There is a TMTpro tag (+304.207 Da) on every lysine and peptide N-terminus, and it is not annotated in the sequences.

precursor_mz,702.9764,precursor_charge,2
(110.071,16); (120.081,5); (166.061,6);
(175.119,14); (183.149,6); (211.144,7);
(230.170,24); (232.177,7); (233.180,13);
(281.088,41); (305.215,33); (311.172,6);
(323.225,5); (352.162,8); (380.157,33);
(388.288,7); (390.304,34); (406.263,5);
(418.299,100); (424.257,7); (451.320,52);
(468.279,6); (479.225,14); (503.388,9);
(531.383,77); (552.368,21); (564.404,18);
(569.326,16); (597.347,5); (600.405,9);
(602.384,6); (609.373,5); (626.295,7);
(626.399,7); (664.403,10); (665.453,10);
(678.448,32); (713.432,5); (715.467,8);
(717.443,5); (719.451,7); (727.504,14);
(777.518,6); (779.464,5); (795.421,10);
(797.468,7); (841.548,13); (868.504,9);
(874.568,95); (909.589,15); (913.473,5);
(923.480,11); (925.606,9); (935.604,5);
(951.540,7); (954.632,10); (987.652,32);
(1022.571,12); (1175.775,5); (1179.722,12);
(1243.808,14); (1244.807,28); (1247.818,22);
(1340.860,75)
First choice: ILPVNLK
Reliability: 80%
Also possible: LLPVNLK (prob. 15%)
The I/L forms fit the peaks equally well.
Measured neutral mass: 1403.938 Da
Labelled peaks, taking the likeliest candidate:
mz,ion
451.320,y1
564.404,y2
678.448,y3
777.518,y4
874.568,y5
987.652,y6
418.299,b1
531.383,b2
727.504,b4
841.548,b5
954.632,b6
390.304,a1
503.388,a2
183.149,internal LP-CO
211.144,internal LP
311.172,internal PVN
424.257,internal LPVN
305.215,whole tag

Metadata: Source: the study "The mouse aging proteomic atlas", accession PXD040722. The sample analysed here came from Mus musculus. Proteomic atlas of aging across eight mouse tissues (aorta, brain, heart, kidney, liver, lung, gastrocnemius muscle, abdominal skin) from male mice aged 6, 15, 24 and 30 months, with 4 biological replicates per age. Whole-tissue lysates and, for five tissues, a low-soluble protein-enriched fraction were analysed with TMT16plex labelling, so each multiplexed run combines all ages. Experimental condition: strain: C57BL/6J; genotype: wild type; mixed in run: ages 6, 15, 24 and 30 months. The proteins underwent trypsin digestion. Instrument: Orbitrap Fusion Lumos.